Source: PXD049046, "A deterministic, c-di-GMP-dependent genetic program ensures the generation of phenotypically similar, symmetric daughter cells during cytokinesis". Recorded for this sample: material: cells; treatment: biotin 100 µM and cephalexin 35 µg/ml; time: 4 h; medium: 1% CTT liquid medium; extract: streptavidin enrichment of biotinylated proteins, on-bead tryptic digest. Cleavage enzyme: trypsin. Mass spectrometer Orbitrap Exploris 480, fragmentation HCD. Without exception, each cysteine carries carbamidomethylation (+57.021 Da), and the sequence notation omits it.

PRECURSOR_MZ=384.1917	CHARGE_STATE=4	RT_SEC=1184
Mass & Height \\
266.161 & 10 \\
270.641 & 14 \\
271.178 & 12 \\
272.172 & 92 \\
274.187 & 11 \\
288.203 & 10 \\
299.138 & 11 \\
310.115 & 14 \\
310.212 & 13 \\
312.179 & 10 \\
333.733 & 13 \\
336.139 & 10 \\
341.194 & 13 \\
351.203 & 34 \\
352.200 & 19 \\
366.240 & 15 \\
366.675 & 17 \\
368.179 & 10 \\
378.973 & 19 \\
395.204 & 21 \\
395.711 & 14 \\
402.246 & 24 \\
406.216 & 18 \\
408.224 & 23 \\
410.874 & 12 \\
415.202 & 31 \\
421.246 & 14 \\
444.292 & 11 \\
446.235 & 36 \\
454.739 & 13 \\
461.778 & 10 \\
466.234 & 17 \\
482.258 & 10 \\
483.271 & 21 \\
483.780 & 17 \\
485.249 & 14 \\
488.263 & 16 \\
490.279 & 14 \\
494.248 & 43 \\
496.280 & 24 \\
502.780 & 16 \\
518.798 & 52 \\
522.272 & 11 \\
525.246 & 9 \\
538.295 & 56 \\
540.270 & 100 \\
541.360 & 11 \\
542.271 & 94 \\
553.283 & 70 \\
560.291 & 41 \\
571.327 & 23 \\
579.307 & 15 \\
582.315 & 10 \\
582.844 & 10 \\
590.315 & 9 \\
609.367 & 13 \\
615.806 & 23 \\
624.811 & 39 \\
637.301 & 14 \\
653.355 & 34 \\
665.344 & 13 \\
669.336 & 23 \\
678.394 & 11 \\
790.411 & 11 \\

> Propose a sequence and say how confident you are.
IGDEDLTHLPMHR - 0.99

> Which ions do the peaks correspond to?
270.641 = y4++; 312.179 = y2+; 352.200 = int LTH; 395.711 = y6++; 446.235 = y7++; 502.780 = y8++; 540.270 = y4+; 560.291 = y9++; 615.806 = y10-H2O++; 624.811 = y10++; 653.355 = y5+; 790.411 = y6+